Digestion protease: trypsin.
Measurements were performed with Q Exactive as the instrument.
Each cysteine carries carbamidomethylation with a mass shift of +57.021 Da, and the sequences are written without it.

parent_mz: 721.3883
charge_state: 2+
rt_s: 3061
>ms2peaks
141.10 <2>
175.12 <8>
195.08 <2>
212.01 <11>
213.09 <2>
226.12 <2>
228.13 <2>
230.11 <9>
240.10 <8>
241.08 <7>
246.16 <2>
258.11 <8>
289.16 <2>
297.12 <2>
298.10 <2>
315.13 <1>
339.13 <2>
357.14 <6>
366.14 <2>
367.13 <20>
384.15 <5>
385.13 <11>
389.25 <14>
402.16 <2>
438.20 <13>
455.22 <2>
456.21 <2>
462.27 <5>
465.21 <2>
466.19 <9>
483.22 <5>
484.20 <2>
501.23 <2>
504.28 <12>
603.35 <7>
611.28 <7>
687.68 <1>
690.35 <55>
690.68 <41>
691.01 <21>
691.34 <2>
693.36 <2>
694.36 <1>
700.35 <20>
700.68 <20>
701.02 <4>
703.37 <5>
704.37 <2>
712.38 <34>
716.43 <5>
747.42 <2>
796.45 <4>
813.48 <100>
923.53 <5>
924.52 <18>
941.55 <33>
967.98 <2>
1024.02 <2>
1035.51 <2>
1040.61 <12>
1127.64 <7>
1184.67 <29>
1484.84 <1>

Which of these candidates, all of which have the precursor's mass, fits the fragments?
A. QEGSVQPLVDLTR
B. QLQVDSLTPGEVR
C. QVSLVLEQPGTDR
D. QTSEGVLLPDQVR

Choose A, QEGSVQPLVDLTR.

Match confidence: 0.99
Peak assignments: y7 (813.48) | precursor-18(2+) (712.38) | y8 (941.55) | y11 (1184.67) | y8-17 (924.52) | y3 (389.25) | y4 (504.28) | y9 (1040.61) | b4-17 (385.13) | a2 (230.11) | b2-18 (240.10) | b2 (258.11) | y1 (175.12) | b6-18 (611.28) | y10 (1127.64) | b2-17 (241.08) | y5 (603.35) | b4-18 (384.15) | b5-18 (483.22) | y8-18 (923.53) | y8-18(2+) (462.27) | y6 (716.43) | y7-17 (796.45) | b3-17 (298.10) | b4 (402.16) | internal-QP (226.12) | b5-17 (484.20) | b3-18 (297.12) | internal-VQ (228.13) | b10-18 (1035.51) | b5 (501.23) | b3 (315.13)